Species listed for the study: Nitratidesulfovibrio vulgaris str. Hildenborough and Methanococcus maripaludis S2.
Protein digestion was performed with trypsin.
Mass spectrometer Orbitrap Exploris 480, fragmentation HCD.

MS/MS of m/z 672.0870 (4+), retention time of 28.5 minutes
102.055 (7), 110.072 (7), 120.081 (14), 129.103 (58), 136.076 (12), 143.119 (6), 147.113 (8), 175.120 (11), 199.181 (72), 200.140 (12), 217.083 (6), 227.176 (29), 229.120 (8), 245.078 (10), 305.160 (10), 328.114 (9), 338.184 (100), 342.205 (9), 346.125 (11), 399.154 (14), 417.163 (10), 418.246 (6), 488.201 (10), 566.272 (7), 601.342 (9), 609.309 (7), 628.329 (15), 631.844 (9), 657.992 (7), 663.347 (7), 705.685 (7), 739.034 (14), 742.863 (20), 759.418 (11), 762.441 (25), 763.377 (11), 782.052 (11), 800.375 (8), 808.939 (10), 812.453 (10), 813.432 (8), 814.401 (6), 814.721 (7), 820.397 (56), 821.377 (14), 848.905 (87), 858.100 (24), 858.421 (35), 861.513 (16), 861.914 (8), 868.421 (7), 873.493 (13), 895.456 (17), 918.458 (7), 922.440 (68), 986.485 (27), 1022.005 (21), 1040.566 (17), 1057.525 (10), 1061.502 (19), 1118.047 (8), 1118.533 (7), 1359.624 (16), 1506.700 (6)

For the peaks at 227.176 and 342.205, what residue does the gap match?
The residue mass of aspartate (D) is 115.027, which matches the gap of 115.029.

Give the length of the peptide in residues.
Number of residues: 23.

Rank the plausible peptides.
ILDETAAKFPDNDAVVYVDRDYR (confidence 99%)

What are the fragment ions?
mz,ion
338.18,y2
848.91,y14 2+
199.18,a2
922.44,y15 2+
820.40,y21 3+
227.18,b2
1022.01,y17 2+
742.86,y12 2+
628.33,y10 2+
739.03,y19 3+
120.08,imm(F)
136.08,imm(Y)
200.14,internal-AK
175.12,y1
782.05,y20 3+
346.13,internal-DET
245.08,internal-DE
417.16,internal-DETA
305.16,y4 2+
1057.53,y18 2+
342.21,b3
328.11,internal-DET-H2O
800.38,y13 2+
229.12,internal-LD
566.27,y14 3+
102.06,imm(E)
609.31,y4
657.99,y16 3+
418.25,internal-AAKF
217.08,internal-DE-CO

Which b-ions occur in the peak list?
b2 and b3.

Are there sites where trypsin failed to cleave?
2 left uncut: after K8 and R20.

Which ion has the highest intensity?
The signal at m/z 338.184 corresponds to y2, namely the last 2 residues (YR), charge 1+.

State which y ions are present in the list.
y1, y2, y4, y10, y12, y13, y14, y15, y16, y17, y18, y19, y20 and y21.